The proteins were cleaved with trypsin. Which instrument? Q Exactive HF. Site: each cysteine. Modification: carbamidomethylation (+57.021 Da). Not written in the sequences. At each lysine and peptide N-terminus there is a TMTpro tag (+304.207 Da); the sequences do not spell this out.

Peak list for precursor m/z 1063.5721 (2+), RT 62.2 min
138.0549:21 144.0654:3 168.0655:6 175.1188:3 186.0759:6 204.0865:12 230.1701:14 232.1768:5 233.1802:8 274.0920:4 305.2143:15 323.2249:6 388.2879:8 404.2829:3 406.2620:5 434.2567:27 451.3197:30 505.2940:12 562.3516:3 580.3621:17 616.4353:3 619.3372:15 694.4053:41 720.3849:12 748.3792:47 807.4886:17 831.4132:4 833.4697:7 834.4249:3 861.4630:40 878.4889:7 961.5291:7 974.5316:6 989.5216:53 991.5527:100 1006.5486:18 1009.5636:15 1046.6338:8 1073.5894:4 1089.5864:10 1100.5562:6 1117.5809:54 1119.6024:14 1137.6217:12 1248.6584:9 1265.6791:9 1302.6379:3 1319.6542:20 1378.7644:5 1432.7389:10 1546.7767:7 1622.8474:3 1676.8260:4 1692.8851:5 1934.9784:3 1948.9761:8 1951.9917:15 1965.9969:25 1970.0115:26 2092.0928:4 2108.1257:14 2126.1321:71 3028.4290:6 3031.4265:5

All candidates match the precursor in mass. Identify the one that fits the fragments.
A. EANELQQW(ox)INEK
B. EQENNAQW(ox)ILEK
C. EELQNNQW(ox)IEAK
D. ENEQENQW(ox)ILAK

The answer is A.

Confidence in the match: probable, 90%
Assigned peaks: 991.5527 is y5-H2O | 2126.1321 is precursor | 1117.5809 is b7 | 989.5216 is b6 | 748.3792 is b4 | 694.4053 is y3 | 861.4630 is b5 | 451.3197 is y1 | 434.2567 is b1 | 1319.6542 is b8 | 580.3621 is y2 | 807.4886 is y4 | 619.3372 is b3 | 1009.5636 is y5 | 305.2143 is intact tag | 1119.6024 is y6-H2O | 1137.6217 is y6 | 505.2940 is b2 | 720.3849 is a4 | 1432.7389 is b9 | 1089.5864 is a7 | 1265.6791 is y7 | 1248.6584 is y7-NH3 | 1546.7767 is b10 | 961.5291 is a6 | 833.4697 is a5 | 1100.5562 is b7-NH3 | 1378.7644 is y8 | 406.2620 is a1 | 1692.8851 is y11 | 1302.6379 is b8-NH3 | 562.3516 is y2-H2O